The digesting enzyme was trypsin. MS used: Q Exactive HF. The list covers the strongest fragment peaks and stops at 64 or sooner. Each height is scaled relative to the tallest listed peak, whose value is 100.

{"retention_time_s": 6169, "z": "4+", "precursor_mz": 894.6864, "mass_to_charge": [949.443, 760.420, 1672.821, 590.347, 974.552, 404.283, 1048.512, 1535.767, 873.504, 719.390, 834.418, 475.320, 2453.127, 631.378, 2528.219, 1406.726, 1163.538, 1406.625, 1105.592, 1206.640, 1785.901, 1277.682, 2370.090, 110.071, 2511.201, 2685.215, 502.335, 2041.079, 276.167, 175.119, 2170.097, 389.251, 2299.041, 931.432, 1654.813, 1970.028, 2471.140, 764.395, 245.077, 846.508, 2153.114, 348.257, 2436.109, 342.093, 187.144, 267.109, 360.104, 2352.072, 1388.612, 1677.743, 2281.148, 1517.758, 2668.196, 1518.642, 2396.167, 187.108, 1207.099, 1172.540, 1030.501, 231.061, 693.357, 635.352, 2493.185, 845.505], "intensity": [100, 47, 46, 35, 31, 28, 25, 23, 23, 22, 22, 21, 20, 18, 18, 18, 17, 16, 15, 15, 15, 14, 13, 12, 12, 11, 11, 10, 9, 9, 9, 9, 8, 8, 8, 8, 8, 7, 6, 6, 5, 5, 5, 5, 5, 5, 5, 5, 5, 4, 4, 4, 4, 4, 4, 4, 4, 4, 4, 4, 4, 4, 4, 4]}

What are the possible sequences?
[TMTpro]-VADEDDVDNEEAALLHEEATMTIEELLTR - 99%

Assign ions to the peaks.
110.071: H immonium | 175.119: y_1 | 231.061: internal-DD | 245.077: internal-DE | 267.109: internal-HE | 276.167: y_2 | 342.093: internal-DED-H2O | 360.104: internal-DED | 389.251: y_3 | 404.283: b_1 | 475.320: b_2 | 502.335: y_4 | 590.347: b_3 | 631.378: y_5 | 719.390: b_4 | 760.420: y_6 | 834.418: b_5 | 873.504: y_7 | 931.432: b_6-H2O | 949.443: b_6 | 974.552: y_8 | 1030.501: b_7-H2O | 1048.512: b_7 | 1105.592: y_9 | 1163.538: b_8 | 1206.640: y_10 | 1207.099: y_21 2+ | 1277.682: y_11 | 1388.612: b_10-H2O | 1406.625: b_10 | 1406.726: y_12 | 1517.758: y_13-H2O | 1518.642: b_11-NH3 | 1535.767: y_13 | 1654.813: y_14-H2O | 1672.821: y_14 | 1677.743: b_13 | 1785.901: y_15 | 1970.028: y_17 | 2041.079: y_18 | 2170.097: y_19 | 2281.148: y_20-H2O | 2299.041: b_18 | 2352.072: b_19-H2O | 2370.090: b_19 | 2396.167: y_21-NH3 | 2453.127: b_20-H2O | 2471.140: b_20 | 2511.201: y_22-NH3 | 2528.219: y_22 | 2685.215: b_22-H2O

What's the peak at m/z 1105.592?
The signal at m/z 1105.592 is annotated y_9: the last 9 residues (MTIEELLTR), charge 1+.